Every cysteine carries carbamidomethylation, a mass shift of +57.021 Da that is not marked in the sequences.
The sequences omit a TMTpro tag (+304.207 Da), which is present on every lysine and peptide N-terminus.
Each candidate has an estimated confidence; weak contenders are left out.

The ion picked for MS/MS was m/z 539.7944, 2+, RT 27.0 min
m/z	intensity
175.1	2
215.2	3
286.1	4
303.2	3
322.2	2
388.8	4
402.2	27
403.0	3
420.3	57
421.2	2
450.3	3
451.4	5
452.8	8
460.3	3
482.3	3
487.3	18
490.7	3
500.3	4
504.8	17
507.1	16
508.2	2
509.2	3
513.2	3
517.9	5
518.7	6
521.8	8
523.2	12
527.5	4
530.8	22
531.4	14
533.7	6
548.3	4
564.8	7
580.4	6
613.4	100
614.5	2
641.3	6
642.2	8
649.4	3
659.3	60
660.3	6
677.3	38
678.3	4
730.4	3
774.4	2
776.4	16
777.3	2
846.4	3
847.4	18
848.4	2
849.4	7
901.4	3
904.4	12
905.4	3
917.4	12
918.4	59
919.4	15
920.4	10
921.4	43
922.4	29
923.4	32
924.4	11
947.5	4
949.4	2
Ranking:
#1 DQEVAGR | high
Modified residues: only the fixed ones; Chemical formula: C38[13C]7H76N12[15N]2O16; Monoisotopic mass: 1077.5739 Da; Error: +0.3 ppm; Intensity explained: 36%; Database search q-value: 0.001; Protein: Protein PALS1 (PALS1, Q8N3R9); Neutral mass: 1077.574 Da
Annotated peaks: 175.1: y1, 303.2: y3, 402.2: y4, 659.3: y6, 420.3: b1, 548.3: b2, 677.3: b3, 776.4: b4, 847.4: b5, 904.4: b6, 215.2: y2-NH3, 286.1: y3-NH3, 513.2: y5-H2O, 641.3: y6-H2O, 649.4: a3, 530.8: parent-H2O^2+, 403.0: y4 M+1, 421.2: b1 M+1, 678.3: b3 M+1, 777.3: b4 M+1, 848.4: b5 M+1, 905.4: b6 M+1

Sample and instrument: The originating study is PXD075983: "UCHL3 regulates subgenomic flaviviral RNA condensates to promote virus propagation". The sample under study is from Homo sapiens. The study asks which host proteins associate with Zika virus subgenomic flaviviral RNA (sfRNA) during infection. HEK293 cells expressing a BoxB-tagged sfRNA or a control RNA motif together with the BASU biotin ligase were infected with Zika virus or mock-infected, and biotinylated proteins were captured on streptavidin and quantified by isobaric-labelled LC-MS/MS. The sample: strain: HEK293; material: streptavidin pulldown of cell lysate; extract: biotinylated proteins (BASU proximity labelling, streptavidin enrichment); mixed conditions: ZIKV sfRNA-BoxB or control RNA motif, Zika virus or mock infection. The proteins underwent trypsin digestion. Instrument and fragmentation method: Q Exactive HF, CID. Expect fragment mass errors of up to 0.5 m/z.